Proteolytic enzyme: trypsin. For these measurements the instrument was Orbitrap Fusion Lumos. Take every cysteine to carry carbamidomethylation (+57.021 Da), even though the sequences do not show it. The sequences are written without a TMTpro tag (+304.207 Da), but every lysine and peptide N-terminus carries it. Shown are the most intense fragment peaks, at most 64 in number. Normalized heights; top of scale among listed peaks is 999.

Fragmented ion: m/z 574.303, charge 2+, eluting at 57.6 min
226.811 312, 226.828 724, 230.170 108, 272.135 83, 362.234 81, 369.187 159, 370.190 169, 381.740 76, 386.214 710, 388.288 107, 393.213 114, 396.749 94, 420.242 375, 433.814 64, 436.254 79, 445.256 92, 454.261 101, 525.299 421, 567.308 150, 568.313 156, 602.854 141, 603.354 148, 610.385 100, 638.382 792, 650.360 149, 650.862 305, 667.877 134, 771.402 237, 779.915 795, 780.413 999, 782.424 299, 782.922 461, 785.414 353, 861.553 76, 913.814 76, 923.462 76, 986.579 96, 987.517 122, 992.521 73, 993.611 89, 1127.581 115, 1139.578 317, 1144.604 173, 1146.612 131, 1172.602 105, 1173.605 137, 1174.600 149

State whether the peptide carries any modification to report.
Yes, the peptide bears oxidation on M4.

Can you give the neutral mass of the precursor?
From (m/z − 1.00728) × 2 we get 1146.591 Da.

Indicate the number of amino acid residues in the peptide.
Length: 8 residues.

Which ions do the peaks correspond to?
mz,ion
362.234,b1
525.299,b2
638.382,b3
785.414,b4
610.385,a3

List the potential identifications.
GYLM(+15.99)VSAS, probability 95%

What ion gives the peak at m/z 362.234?
m/z: 362.234 | Ion: b1 | Description: the first residue (G), charge 1+